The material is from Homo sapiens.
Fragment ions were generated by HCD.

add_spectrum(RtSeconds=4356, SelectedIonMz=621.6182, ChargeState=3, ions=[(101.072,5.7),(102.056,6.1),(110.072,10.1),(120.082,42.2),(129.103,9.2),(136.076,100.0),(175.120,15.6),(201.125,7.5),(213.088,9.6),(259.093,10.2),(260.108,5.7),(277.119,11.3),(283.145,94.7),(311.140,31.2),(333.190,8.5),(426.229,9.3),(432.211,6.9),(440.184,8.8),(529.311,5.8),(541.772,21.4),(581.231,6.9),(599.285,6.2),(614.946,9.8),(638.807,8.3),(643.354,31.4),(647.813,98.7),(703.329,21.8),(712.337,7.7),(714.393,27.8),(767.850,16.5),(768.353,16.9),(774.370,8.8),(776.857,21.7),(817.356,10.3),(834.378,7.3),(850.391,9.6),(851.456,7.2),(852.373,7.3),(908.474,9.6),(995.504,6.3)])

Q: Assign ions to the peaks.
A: 102.056 is E immonium, 110.072 is H immonium, 120.082 is F immonium, 136.076 is Y immonium, 175.120 is y(1), 213.088 is PD internal, 259.093 is EE internal, 277.119 is FE internal, 283.145 is a(2), 311.140 is b(2), 333.190 is y(3), 426.229 is y(9)^2+, 440.184 is b(3), 529.311 is y(5), 541.772 is y(12)^2+, 581.231 is PDSSGH internal, 599.285 is y(13)^2+, 638.807 is y(14)-18^2+, 643.354 is y(7), 647.813 is y(14)^2+, 703.329 is y(15)-18^2+, 712.337 is y(15)^2+, 714.393 is y(8), 767.850 is y(16)-18^2+, 768.353 is y(16)-18^2+ 13C, 776.857 is y(16)^2+, 850.391 is y(17)^2+, 851.456 is y(9), 908.474 is y(10), 995.504 is y(11)

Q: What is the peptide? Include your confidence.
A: YFEEPDSSGHAGGPVSAR
Estimated confidence: 99%